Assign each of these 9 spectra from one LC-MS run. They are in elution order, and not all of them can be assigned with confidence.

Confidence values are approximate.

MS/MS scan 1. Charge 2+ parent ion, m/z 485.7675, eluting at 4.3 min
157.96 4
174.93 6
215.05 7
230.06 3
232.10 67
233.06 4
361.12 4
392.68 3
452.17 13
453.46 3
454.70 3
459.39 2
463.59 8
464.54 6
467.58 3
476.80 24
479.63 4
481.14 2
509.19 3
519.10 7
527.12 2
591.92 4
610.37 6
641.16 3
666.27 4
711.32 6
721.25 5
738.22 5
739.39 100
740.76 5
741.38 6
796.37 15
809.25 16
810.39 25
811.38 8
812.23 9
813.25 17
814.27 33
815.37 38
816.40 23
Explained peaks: -
Assignment: no peptide assigned

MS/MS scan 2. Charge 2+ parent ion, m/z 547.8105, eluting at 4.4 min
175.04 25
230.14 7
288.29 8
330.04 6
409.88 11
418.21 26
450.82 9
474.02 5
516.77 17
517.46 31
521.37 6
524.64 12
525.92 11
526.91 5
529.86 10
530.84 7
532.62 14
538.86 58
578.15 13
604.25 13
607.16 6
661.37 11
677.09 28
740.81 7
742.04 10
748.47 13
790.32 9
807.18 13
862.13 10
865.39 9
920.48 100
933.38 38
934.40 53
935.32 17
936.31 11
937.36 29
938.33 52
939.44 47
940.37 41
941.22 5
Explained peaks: 175.04 = y(1) | 578.15 = y(6) | 418.21 = b(1) | 517.46 = b(2) | 604.25 = b(3) | 661.37 = b(4) | 748.47 = b(5) | 920.48 = b(7) | 330.04 = y(3)-NH3 | 474.02 = y(5)-NH3 | 538.86 = p-H2O^2+
Assignment: [iTRAQ8plex]-LVSGSGDR
Est. probability: 90%
Protein: General transcriptional corepressor TUP1 (TUP1, P16649)

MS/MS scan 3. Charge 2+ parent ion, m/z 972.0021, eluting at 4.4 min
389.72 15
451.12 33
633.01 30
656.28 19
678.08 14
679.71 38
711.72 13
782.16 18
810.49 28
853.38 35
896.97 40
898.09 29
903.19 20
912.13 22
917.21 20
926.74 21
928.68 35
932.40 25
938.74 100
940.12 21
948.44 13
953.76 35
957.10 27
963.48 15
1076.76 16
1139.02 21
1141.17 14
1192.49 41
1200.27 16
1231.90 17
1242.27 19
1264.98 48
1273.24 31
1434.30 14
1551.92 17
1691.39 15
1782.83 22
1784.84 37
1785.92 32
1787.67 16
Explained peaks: 451.12 = y(1) | 1551.92 = y(11) | 1192.49 = b(8)
Assignment: [iTRAQ8plex]-SNLSQENDNEGK[iTRAQ8plex]
Est. probability: 45%

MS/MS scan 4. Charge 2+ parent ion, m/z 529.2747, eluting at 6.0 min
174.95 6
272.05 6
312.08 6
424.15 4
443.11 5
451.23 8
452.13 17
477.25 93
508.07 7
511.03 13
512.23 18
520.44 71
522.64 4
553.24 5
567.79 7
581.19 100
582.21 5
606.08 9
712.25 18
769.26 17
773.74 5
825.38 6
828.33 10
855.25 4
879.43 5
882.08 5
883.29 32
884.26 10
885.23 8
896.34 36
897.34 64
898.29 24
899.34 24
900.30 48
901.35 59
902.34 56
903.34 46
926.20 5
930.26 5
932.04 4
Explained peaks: -
Assignment: unidentified

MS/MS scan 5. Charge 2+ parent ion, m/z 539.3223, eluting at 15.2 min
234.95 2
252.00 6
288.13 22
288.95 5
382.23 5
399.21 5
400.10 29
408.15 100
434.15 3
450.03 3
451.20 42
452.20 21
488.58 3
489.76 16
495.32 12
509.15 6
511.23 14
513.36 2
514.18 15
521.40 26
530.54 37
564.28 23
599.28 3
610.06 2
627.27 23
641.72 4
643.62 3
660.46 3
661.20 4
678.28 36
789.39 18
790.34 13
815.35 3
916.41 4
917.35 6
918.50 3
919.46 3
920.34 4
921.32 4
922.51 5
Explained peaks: -
Assignment: no reliable match

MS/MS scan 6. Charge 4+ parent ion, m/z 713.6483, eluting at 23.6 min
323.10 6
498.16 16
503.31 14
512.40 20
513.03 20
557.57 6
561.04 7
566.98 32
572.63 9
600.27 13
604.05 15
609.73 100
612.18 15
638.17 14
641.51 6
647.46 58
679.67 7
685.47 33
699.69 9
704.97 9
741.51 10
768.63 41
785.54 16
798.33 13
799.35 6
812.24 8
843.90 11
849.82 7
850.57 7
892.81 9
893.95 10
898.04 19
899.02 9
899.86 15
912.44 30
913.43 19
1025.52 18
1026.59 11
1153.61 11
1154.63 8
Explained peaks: -
Assignment: unknown

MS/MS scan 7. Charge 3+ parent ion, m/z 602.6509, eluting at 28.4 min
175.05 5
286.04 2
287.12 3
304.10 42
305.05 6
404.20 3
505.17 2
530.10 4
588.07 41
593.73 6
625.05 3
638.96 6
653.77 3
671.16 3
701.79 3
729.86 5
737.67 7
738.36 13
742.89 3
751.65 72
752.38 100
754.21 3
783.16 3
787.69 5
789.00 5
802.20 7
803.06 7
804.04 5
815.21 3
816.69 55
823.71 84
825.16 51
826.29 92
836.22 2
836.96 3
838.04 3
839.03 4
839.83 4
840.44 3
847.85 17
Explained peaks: -
Assignment: unassigned

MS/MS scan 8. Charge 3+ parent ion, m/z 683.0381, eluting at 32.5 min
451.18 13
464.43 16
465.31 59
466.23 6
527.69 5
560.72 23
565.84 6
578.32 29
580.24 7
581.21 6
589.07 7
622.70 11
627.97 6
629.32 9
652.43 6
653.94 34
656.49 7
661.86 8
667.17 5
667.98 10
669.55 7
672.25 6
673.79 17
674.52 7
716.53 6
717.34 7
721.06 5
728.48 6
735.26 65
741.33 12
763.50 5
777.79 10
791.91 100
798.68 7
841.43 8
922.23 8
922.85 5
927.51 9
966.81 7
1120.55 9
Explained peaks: -
Assignment: no peptide assigned

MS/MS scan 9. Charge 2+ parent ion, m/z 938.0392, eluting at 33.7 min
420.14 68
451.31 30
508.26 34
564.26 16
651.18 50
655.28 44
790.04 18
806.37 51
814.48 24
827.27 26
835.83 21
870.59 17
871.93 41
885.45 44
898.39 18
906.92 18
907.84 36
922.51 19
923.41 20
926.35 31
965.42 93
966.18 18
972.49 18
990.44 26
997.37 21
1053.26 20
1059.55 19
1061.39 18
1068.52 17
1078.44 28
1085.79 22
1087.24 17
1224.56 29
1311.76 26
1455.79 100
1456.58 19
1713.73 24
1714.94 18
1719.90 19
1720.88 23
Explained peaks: -
Assignment: unassigned

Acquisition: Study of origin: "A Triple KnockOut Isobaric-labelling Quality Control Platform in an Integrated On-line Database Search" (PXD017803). Biological source: Saccharomyces cerevisiae. The study presents a quality control platform for isobaric-tag (TMTpro) quantification built on a Triple Knock-Out yeast digest standard, in which knockout channels reveal ratio compression from ion interference. Labelled standard digests are acquired with different acquisition methods to compare interference and instrument performance. The digest was prepared with trypsin. Fragmentation was carried out by CID. Fragment tolerance: 0.5 m/z.